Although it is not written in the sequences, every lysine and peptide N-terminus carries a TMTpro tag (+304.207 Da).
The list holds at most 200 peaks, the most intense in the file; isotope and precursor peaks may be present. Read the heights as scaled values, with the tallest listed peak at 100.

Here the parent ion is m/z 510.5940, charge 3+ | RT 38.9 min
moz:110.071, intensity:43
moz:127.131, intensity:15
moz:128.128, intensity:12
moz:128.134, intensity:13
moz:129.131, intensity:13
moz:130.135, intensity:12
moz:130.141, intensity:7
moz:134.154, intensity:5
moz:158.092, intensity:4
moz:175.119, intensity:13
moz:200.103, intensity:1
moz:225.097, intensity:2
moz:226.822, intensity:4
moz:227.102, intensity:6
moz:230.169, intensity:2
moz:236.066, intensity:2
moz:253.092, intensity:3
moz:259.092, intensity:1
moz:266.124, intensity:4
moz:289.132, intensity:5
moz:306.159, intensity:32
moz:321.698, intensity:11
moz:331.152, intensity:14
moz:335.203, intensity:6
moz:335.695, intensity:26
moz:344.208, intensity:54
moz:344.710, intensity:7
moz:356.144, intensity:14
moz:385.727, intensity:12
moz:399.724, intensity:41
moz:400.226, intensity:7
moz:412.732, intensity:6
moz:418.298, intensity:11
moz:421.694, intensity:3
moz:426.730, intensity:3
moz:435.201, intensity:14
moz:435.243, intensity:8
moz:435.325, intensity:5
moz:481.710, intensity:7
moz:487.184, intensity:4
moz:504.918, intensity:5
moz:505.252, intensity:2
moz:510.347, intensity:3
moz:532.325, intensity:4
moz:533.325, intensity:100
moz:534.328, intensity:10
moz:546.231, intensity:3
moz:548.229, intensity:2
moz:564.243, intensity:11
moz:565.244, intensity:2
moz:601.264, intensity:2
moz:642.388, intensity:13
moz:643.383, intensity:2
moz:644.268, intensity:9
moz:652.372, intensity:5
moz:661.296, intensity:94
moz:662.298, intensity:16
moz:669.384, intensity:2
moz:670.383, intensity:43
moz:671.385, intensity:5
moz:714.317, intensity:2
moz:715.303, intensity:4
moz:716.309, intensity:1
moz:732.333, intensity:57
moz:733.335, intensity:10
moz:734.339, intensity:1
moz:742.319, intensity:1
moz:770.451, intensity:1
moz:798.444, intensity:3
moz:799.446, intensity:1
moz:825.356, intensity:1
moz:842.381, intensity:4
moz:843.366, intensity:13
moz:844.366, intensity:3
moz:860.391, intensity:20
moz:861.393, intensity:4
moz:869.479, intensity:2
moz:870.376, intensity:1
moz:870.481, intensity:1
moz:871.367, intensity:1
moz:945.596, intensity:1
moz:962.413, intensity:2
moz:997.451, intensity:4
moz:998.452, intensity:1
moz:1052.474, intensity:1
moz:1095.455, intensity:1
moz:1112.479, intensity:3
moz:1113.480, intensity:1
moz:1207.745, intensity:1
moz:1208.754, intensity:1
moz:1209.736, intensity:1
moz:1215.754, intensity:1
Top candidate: LDHQAPEEMR
Chance of being right: 0.99
Other contenders: none in contention
Chemical formula: C58[13C]7H105N17[15N]2O21S
Calculated monoisotopic mass: 1528.7629 Da
Mass error: -1.8 ppm
Share of listed intensity explained: 85%
Cleavages seen: 9 of 9
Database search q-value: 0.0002
Stretches of unproven order: none
Peak identities: 110.071 (Imm-H), 127.131 (reporter), 128.128 (reporter), 128.134 (reporter), 129.131 (reporter), 130.135 (reporter), 130.141 (reporter), 134.154 (reporter), 158.092 (y1-NH3), 175.119 (y1), 200.103 (internal QA), 225.097 (internal DH-CO), 227.102 (internal PE), 253.092 (internal DH), 259.092 (internal EE), 266.124 (internal HQ), 289.132 (y2-NH3), 306.159 (y2), 331.152 (y5²⁺), 335.695 (b3²⁺), 356.144 (internal PEE), 399.724 (b4²⁺), 400.226 (b4²⁺+i), 418.298 (b1), 421.694 (y7-H2O²⁺), 426.730 (b5-NH3²⁺), 435.201 (y3), 435.243 (b5²⁺), 487.184 (internal PEEM), 504.918 (parent-NH3³⁺), 505.252 (parent-NH3³⁺+i), 533.325 (b2), 534.328 (b2+i), 546.231 (y4-H2O), 548.229 (y9-NH3²⁺), 564.243 (y4), 565.244 (y4+i), 642.388 (a3), 644.268 (y5-NH3), 652.372 (b3-H2O), 661.296 (y5), 662.298 (y5+i), 670.383 (b3), 671.385 (b3+i), 714.317 (y6-H2O), 715.303 (y6-NH3), 716.309 (y6-NH3+i), 732.333 (y6), 733.335 (y6+i), 734.339 (y6+2i), 770.451 (a4), 798.444 (b4), 799.446 (b4+i), 842.381 (y7-H2O), 843.366 (y7-NH3), 844.366 (y7-NH3+i), 860.391 (y7), 861.393 (y7+i), 869.479 (b5), 870.481 (b5+i), 997.451 (y8), 998.452 (y8+i), 1095.455 (y9-NH3), 1112.479 (y9), 1113.480 (y9+i)

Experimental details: Proteins were proteolysed with trypsin. MS/MS acquired on Orbitrap Fusion Lumos.